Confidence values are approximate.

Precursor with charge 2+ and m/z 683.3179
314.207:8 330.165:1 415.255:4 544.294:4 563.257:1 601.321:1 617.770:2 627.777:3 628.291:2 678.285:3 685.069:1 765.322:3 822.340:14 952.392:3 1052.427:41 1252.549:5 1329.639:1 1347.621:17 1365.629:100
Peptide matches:
- LK[Lactyl]TEGSDLC[Carbamidomethyl]DR - likely, 75%
Neutral mass: 1364.621 Da
Labelled peaks: prec (1365.629); y(9) (1052.427); y(7) (822.340); b(2) (314.207); y(10) (1252.549); b(3) (415.255); b(4) (544.294); y(5) (678.285); y(6) (765.322); y(10)-H2O^2 (617.770); b(5) (601.321); y(4) (563.257)

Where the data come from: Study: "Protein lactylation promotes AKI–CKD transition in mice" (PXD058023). The biological source of the sample is Mus musculus. Conditions of this sample: material: kidney. Digestion was done with trypsin. Mass spectrometer: timsTOF Pro. Fragment m/z values are singly charged equivalents where a charge could be assigned, and as recorded otherwise.